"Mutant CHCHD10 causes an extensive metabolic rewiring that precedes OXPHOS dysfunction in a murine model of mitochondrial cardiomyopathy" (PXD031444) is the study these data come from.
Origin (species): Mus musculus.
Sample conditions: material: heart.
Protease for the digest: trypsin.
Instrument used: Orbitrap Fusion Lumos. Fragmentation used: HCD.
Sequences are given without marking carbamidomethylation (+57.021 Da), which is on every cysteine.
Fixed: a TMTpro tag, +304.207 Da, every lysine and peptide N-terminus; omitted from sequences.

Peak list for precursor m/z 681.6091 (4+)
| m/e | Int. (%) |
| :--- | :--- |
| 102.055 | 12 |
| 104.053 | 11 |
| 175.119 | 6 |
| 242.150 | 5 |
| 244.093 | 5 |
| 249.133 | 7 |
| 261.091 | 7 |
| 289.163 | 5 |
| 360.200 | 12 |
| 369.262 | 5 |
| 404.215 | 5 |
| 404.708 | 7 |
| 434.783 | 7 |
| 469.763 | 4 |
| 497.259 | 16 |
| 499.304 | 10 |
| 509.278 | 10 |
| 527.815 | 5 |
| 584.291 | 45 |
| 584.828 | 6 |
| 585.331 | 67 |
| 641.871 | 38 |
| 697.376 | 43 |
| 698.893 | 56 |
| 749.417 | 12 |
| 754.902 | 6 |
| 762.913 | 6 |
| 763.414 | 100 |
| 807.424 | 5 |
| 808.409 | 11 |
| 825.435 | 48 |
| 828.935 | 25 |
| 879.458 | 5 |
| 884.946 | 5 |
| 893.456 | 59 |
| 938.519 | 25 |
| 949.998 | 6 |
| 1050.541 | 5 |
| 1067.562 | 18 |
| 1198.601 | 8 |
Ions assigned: 102.055 imm E | 104.053 imm M | 175.119 y1 | 242.150 internal-IQ | 244.093 internal-NE | 249.133 y4 2+ | 261.091 internal-ME | 289.163 y2 | 360.200 y3 | 369.262 b1 2+ | 404.215 y7-H2O 2+ | 404.708 y7-NH3 2+ | 434.783 b2 2+ | 469.763 y8 2+ | 497.259 y4 | 499.304 b3 2+ | 527.815 b4 2+ | 584.291 y5 | 585.331 b5 2+ | 641.871 b6 2+ | 697.376 y6 | 698.893 b7 2+ | 754.902 b8-NH3 2+ | 763.414 b8 2+ | 807.424 y7-H2O | 808.409 y7-NH3 | 825.435 y7 | 828.935 b9 2+ | 884.946 b10-NH3 2+ | 893.456 b10 2+ | 938.519 y8 | 949.998 b11 2+ | 1050.541 y9-NH3 | 1067.562 y9 | 1198.601 y10
Potential peptides:
* KMEGDLNEMEIQLSHANR 0.99
Modified residues: only the fixed ones | Chemical formula: C102[13C]14H193N29[15N]4O37S2 | Monoisotopic mass: 2722.4028 Da | Cleavages seen: 17 of 17 | Order not fixed by the main ion series: none